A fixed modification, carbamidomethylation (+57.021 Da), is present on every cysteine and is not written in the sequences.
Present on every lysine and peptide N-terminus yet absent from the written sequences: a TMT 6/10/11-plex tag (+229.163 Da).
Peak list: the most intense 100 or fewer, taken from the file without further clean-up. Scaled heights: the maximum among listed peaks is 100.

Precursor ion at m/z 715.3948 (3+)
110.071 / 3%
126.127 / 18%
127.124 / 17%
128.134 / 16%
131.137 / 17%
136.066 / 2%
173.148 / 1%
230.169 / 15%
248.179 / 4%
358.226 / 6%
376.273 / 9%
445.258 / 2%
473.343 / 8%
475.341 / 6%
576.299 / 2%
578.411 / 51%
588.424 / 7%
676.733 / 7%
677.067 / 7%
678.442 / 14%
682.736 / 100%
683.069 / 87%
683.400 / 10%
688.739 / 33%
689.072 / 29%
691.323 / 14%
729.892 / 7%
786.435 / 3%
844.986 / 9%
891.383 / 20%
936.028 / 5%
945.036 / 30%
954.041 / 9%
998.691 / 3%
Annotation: 376.27 -> y1+ +K, 475.34 -> y2+ +V, 588.42 -> y3+ +I, 473.34 -> y4++ +K, 578.41 -> y6++ +PI, 358.23 -> b1+ +Q, 445.26 -> b2+ +S, 576.30 -> b3+ +M, 691.32 -> b4+ +D, 678.44 -> y8-H3PO4++, 844.99 -> y11-H3PO4++, 891.38 -> b6-H3PO4+, 729.89 -> b9-H3PO4++, 786.44 -> b10-H3PO4++, 682.74 -> prec-H3PO4+++, 230.17 -> tag ion, 126.13 -> tag reporter, 127.12 -> tag reporter, 128.13 -> tag reporter, 131.14 -> tag reporter, 683.07 -> prec-H3PO4+++ M+1, 683.40 -> prec-H3PO4+++ M+2
Putative IDs: {"QSMDMS[Phospho]PIKIVK": "firm"}
Mods: phosphorylation on S6
Monoisotopic mass: 2143.1755 Da
Error: -6.0 ppm
Backbone bonds with an ion: 9 of 11
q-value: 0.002
Source protein: ATP-dependent RNA helicase DHX8 (DHX8, Q14562)
Protein positions: 455-466
Species: Homo sapiens
Measured neutral mass: 2143.163 Da

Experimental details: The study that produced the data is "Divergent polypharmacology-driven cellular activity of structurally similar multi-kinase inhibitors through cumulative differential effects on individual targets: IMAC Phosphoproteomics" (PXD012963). Species of origin: Homo sapiens. Sample details: strain: NCI-H1155; material: cells; health: lung cancer cell line; dose: 1 µM; time: 3 h; extract: IMAC phosphopeptide enrichment; tmt channels: DMSO vehicle, foretinib, cabozantinib (duplicates each). Cleaved with trypsin. Note that the instrument was Q Exactive.